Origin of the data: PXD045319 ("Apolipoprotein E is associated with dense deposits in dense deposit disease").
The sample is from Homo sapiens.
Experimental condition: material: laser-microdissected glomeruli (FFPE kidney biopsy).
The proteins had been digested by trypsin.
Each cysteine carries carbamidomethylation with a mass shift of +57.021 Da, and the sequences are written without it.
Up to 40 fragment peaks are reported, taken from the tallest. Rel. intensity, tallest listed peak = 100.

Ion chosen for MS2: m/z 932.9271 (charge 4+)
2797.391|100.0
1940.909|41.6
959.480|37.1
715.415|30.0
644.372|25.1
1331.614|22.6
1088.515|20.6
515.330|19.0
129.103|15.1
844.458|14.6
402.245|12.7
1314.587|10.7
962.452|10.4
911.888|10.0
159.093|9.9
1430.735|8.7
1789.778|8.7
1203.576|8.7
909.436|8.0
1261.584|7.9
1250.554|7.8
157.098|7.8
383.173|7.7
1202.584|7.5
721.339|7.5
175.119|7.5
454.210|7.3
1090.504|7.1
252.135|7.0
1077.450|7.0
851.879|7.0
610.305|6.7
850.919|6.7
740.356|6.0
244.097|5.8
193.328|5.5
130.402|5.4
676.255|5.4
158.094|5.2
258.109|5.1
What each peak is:
175.119	y1 +R
402.245	y3 +NL
515.330	y4 +L
644.372	y5 +E
715.415	y6 +A
844.458	y7 +E
959.480	y8 +D
1088.515	y9 +E
1202.584	y10 +N
1331.614	y11 +E
1940.909	y18
158.094	y1-NH3
1314.587	y11-NH3
962.452	y18-NH3^2
1077.450	b19-NH3^2
129.103	internal-GV-CO
157.098	internal-GV
252.135	internal-PPG
258.109	internal-QE
383.173	internal-PPGM
454.210	internal-PPGMA
159.093	immonium W
Putative IDs:
1. WEDTVEKDQELAQESPPGMAGVENEDEAELNLR - 90%
Calculated monoisotopic mass: 3727.6795 Da
Precursor error: -0.1 ppm
Matched intensity: 60%
Protein match: Nestin (NES, P48681)
Protein's organism: Homo sapiens
Observed mass: 3727.679 Da